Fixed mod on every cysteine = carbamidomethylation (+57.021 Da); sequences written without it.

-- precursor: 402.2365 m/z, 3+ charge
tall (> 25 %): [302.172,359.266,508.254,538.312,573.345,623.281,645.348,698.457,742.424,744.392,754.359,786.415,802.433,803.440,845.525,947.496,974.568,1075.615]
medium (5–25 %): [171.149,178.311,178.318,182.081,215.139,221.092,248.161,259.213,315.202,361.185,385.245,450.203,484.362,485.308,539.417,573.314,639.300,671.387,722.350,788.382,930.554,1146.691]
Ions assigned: 248.161 = y2 | 259.213 = c2 | 361.185 = z3 | 484.362 = c4 | 508.254 = z4 | 538.312 = c9++ | 623.281 = z5 | 639.300 = y5 | 698.457 = c6 | 722.350 = z6 | 845.525 = c7 | 947.496 = z8 | 974.568 = c8 | 1075.615 = c9
First choice: LKKPVDFETK
How sure: 99%
Also possible: nothing close
Modifications: none; Monoisotopic mass: 1203.6863 Da; Precursor mass error: +1.1 ppm; Backbone bonds with an ion: 7 of 9; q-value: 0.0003; Protein: Cadherin-11 (CDH11, P55287); Position in protein: 331-340; Measured neutral mass: 1203.688 Da; Order not fixed by the main ion series: L1-K2, K3-P4

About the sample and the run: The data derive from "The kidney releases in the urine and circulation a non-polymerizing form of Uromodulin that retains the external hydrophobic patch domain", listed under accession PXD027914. Source organism: Homo sapiens. Sample details: method: Orbitrap Fusion Lumos, trypsin digest, EThcD. The peptides result from digestion with trypsin. Fragmentation: EThcD.